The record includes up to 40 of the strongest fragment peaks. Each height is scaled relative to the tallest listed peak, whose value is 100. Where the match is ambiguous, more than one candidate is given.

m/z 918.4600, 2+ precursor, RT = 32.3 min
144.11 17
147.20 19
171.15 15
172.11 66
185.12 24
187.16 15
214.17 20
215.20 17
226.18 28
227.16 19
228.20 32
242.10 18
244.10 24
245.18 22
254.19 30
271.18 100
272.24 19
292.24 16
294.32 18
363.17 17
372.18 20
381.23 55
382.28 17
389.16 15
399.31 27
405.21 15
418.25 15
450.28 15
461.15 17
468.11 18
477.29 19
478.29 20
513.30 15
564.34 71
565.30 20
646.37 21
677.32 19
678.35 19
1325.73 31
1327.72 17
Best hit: NGVQLYQQDLLSNTDK
Assignment confidence: near certain, 99%
Mods: none
Share of listed intensity explained: 48%
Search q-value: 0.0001
Annotated peaks:
144.11 17 a2+
147.20 19 y1+
171.15 15 ?
172.11 66 b2+
185.12 24 ?
187.16 15 ?
214.17 20 ?
215.20 17 ?
226.18 28 ?
227.16 19 ?
228.20 32 ?
242.10 18 ?
244.10 24 y2-H2O+
245.18 22 ?
254.19 30 b3-NH3+
271.18 100 b3+
272.24 19 ?
292.24 16 ?
294.32 18 ?
363.17 17 y3+
372.18 20 ?
381.23 55 b4-H2O+
382.28 17 ?
389.16 15 ?
399.31 27 b4+
405.21 15 ?
418.25 15 ?
450.28 15 ?
461.15 17 ?
468.11 18 ?
477.29 19 y4+
478.29 20 ?
513.30 15 ?
564.34 71 y5+
565.30 20 y5+ iso1
646.37 21 ?
677.32 19 y6+
678.35 19 ?
1325.73 31 ?
1327.72 17 ?

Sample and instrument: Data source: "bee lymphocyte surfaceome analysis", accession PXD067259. Organism: Apis mellifera. The peptides result from digestion with trypsin. Setup: Orbitrap Exploris 240, HCD. The fragment scans are low resolution (about ±0.5 m/z).